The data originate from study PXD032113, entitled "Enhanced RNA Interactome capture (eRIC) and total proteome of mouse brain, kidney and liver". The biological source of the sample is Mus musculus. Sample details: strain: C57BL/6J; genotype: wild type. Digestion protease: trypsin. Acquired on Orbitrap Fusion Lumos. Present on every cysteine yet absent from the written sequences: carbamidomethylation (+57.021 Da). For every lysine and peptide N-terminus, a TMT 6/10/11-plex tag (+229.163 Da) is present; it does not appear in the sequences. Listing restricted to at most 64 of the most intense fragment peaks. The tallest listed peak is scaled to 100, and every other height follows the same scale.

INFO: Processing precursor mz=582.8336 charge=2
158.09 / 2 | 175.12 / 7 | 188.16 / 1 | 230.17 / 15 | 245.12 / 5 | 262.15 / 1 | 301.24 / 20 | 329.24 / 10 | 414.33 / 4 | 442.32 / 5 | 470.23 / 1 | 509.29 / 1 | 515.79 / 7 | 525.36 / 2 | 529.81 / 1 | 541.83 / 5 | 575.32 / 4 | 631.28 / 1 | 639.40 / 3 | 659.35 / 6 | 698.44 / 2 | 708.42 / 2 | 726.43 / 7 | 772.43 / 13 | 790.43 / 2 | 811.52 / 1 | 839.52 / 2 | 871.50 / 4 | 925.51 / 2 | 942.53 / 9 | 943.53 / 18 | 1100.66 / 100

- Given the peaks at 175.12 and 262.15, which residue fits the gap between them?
  A residue mass of 87.03, that of serine (S), matches the observed gap of 87.03.

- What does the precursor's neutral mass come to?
  Take the m/z, subtract 1.00728, multiply what remains by 2, and you get 1163.653 Da.

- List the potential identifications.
  VLM[Oxidation]GGSLSR, almost certain, 99%

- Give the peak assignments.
  301.24 [a1+] | 230.17 [tag ion] | 772.43 [y8-CH4SO+] | 329.24 [b1+] | 726.43 [b6-CH4SO+] | 175.12 [y1+] | 659.35 [y7-CH4SO+] | 245.12 [y2-NH3+] | 442.32 [b2+] | 414.33 [a2+] | 639.40 [b5-CH4SO+] | 839.52 [b7-CH4SO+] | 790.43 [b6+] | 525.36 [b3-CH4SO+] | 158.09 [y1-NH3+] | 262.15 [y2+]

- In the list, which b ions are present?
  b1, b2 and b6.

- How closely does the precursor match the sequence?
  Calc. m/z 582.8340, error -0.8 ppm.